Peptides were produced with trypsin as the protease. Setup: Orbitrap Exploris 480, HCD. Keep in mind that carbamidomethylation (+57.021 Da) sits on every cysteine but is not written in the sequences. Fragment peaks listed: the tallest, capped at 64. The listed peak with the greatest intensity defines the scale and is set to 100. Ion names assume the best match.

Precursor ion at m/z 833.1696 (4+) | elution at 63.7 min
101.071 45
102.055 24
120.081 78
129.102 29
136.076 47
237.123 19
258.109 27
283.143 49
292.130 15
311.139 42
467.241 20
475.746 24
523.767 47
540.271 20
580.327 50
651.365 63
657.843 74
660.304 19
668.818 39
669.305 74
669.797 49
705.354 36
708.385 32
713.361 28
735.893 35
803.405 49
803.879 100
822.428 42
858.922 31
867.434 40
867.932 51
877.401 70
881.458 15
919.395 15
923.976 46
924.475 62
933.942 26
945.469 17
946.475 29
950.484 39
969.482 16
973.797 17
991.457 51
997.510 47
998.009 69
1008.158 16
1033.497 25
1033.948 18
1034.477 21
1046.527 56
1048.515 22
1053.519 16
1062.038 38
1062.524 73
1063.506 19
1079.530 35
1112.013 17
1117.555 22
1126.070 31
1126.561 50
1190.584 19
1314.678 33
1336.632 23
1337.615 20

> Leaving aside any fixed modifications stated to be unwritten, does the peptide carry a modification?
No, none to report.

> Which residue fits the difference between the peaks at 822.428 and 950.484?
The difference is 128.056, which corresponds to glutamine (Q), residue mass 128.059.

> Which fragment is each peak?
705.354 = y7+; 1314.678 = y12+; 657.843 = y12++; 803.405 = y14++ +YQ; 867.434 = y15++ +Q; 923.976 = y16++ +L; 997.510 = y17++ +F; 1062.038 = y18++ +E; 1126.070 = y19++ +Q; 1190.584 = y20++ +E; 467.241 = b3+ +RFY; 580.327 = b4+ +L; 651.365 = b5+ +A; 708.385 = b6+ +G; 822.428 = b7+ +N; 950.484 = b8+ +Q; 475.746 = b8++; 1079.530 = b9+ +E; 540.271 = b9++; 1336.632 = b11+ +QE; 668.818 = b11++; 129.102 = y1-H2O+; 237.123 = y4-NH3++; 713.361 = y13-NH3++; 858.922 = y15-NH3++; 1053.519 = y18-NH3++; 1117.555 = y19-NH3++; 660.304 = b11-NH3++; 258.109 = int(QE); 283.143 = int(FY-CO); 292.130 = int(QY); 311.139 = int(FY); 101.071 = imm. Q; 102.055 = imm. E; 120.081 = imm. F; 136.076 = imm. Y; 867.932 = y15++ M+1; 924.475 = y16++ M+1; 998.009 = y17++ M+1

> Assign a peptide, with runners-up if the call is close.
RFYLAGNQEQEFLQYQPQKQQGGTQSQK
Chance of being right: 99%